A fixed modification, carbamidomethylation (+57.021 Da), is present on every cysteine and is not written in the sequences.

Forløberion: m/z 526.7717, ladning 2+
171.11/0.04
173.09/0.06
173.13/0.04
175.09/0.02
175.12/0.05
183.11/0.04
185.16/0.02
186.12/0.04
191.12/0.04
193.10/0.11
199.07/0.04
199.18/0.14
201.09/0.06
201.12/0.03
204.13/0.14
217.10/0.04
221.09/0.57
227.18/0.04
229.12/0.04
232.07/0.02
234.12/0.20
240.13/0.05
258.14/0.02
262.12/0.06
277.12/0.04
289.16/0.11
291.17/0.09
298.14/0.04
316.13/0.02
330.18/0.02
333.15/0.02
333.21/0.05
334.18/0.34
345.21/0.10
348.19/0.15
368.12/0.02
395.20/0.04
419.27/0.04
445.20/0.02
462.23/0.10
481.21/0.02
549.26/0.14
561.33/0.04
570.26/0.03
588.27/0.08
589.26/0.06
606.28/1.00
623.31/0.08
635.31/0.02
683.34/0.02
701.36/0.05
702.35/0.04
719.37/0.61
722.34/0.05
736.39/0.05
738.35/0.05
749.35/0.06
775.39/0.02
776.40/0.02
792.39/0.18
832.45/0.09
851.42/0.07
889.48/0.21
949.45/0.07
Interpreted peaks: 171.11 int. GL, 186.12 y2-H2O, 193.10 a2, 199.18 int. LI-CO, 204.13 y2, 221.09 b2, 227.18 int. LI, 240.13 int. IGS-H2O, 258.14 int. IGS, 291.17 y3, 316.13 int. GSNG, 330.18 y4-H2O, 334.18 b3, 348.19 y4, 445.20 y5-NH3, 462.23 y5, 549.26 y6, 588.27 y7-H2O, 589.26 y7-NH3, 606.28 y7, 701.36 y8-H2O, 702.35 y8-NH3, 719.37 y8, 832.45 y9, 889.48 y10
Shortlist:
1) YGLIGSNGSGK, probability 99%
Modified residues: none; Formula: C45H73N13O16; Monoisotopic mass: 1051.5298 Da; Precursor mass error: -0.9 ppm; Cleavages seen: 9 of 10; Residues the ladder does not order: G10-K11

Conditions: Enzyme: trypsin. What were the spectra measured on? Q Exactive.